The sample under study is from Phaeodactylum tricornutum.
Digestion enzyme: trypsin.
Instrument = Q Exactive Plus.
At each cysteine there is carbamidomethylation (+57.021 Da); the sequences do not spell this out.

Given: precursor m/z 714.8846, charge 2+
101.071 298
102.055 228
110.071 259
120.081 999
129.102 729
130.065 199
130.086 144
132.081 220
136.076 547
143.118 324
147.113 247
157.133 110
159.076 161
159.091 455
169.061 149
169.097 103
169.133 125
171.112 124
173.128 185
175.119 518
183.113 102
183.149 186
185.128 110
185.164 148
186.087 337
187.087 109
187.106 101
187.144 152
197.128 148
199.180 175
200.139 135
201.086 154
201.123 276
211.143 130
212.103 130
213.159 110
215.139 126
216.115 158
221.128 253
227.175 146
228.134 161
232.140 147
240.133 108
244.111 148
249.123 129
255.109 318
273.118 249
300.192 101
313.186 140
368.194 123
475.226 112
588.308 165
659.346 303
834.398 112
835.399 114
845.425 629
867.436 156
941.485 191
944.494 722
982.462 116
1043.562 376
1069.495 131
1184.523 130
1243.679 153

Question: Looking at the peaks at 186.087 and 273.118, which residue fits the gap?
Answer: Observed difference: 87.031. Matching residue: serine (S). Residue mass: 87.032.

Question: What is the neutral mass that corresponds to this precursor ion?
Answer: Using (m/z − 1.00728) × 2, the mass is 1427.755 Da.

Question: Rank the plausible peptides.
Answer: GQSLVVWAINEGR
Reliability: almost certain

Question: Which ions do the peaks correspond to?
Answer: imm. Q at 101.07 | imm. E at 102.06 | imm. W at 159.09 | b2-17 at 169.06 | y1 at 175.12 | b2 at 186.09 | y2 at 232.14 | b3-18 at 255.11 | b3 at 273.12 | int(SLV) at 300.19 | b4-18 at 368.19 | y4 at 475.23 | y5 at 588.31 | y6 at 659.35 | y7 at 845.43 | y8 at 944.49 | y9 at 1043.56 | y11 at 1243.68

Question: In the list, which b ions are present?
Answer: b2 and b3.